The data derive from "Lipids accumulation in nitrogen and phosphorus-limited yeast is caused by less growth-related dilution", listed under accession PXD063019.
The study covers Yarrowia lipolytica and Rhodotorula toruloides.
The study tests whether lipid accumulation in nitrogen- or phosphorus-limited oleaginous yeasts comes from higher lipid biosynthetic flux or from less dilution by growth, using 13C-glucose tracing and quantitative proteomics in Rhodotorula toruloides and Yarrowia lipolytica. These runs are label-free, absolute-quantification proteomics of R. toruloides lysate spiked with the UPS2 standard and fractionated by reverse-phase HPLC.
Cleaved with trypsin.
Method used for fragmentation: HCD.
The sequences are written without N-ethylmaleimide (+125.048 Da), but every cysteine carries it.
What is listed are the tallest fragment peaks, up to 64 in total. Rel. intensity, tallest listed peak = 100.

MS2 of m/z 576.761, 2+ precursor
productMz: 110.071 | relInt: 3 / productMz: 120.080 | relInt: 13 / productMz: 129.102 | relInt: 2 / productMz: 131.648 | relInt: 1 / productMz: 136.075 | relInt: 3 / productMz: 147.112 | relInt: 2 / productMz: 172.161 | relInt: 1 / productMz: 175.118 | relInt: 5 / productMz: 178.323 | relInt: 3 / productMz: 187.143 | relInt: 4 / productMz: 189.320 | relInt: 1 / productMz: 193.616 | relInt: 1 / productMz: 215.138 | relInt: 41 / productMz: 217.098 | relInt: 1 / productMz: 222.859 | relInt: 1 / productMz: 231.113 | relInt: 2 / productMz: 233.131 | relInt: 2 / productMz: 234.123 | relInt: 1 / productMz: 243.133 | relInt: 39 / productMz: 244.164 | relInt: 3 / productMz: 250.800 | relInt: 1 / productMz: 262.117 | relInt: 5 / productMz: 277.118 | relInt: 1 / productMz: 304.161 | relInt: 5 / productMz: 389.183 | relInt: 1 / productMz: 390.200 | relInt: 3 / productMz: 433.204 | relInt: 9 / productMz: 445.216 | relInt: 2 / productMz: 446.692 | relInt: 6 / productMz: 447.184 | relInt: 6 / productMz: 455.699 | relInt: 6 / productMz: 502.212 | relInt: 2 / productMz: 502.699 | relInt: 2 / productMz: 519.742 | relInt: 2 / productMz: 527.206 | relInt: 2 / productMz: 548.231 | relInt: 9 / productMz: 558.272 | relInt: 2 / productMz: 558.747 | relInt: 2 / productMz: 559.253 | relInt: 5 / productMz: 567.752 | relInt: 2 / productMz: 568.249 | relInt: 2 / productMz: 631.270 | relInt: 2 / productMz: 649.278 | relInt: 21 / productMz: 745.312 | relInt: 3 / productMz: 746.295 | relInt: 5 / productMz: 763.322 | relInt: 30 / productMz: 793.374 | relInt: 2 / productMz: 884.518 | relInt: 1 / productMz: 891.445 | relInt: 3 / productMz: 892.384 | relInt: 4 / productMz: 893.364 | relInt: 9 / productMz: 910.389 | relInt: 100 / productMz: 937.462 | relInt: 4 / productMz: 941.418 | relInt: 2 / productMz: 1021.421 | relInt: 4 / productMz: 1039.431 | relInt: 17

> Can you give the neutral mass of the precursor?
That works out to 1151.507 Da: (m/z − 1.00728) × 2.

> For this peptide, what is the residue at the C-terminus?
R, arginine.

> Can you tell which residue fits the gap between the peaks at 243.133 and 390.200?
Gap of 147.067 observed, consistent with residue mass 147.068 for phenylalanine (F).

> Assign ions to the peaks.
imm. F = 120.080; y1 = 175.118; a2 = 215.138; int(FN-CO) = 234.123; b2 = 243.133; int(FN) = 262.117; int(EF) = 277.118; y2 = 304.161; b3 = 390.200; y3 = 433.204; y7-H2O(2+) = 446.692; y7-NH3(2+) = 447.184; y7(2+) = 455.699; y4 = 548.231; precursor-H2O(2+) = 567.752; precursor-NH3(2+) = 568.249; y5-H2O = 631.270; y5 = 649.278; y6-H2O = 745.312; y6-NH3 = 746.295; y6 = 763.322; y7-H2O = 892.384; y7-NH3 = 893.364; y7 = 910.389; y8-H2O = 1021.421; y8 = 1039.431

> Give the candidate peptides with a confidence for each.
LEFNTDEER - 0.99

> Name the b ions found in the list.
b2 and b3.

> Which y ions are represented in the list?
y1, y2, y3, y4, y5, y6, y7 and y8.